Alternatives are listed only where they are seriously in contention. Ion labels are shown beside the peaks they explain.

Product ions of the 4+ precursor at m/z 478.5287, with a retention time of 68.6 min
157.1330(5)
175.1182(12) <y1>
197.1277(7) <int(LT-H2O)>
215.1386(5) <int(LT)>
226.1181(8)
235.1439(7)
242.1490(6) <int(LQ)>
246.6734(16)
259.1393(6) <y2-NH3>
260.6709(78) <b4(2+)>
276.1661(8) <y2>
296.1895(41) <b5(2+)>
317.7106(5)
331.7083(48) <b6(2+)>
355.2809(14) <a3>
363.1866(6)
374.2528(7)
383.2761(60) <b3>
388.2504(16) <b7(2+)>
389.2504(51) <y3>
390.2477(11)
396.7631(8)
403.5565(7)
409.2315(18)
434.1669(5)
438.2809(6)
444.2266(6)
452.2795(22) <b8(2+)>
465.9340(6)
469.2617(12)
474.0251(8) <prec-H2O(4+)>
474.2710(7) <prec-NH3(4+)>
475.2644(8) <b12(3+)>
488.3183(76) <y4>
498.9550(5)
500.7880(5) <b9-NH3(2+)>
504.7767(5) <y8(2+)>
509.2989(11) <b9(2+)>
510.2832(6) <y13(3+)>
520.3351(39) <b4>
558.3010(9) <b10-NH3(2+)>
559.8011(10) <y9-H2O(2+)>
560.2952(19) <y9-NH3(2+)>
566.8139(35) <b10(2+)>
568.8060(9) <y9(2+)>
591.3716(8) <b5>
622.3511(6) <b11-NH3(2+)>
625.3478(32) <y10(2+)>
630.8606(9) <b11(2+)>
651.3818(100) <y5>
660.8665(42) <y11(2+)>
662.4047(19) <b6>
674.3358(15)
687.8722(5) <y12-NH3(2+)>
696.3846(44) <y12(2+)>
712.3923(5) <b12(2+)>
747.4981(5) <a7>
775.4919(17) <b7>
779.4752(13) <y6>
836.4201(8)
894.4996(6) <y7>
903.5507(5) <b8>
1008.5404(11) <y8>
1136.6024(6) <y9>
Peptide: RIIHAALQNDKYVLTR
P(correct): 0.99
Alternatives: none
Precursor error: +0.4 ppm
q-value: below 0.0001
Protein match: RNA-binding protein KhpB (khpB, C0CT08)
Residues: 176-191
Species: [Clostridium] asparagiforme

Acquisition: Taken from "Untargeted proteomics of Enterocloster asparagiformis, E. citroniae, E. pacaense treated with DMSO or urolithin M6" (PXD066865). Conditions of this sample: material: cell lysate; treatment: vehicle (DMSO); time: 4 h. The enzyme used for digestion was trypsin. Analysis was carried out on Orbitrap Fusion.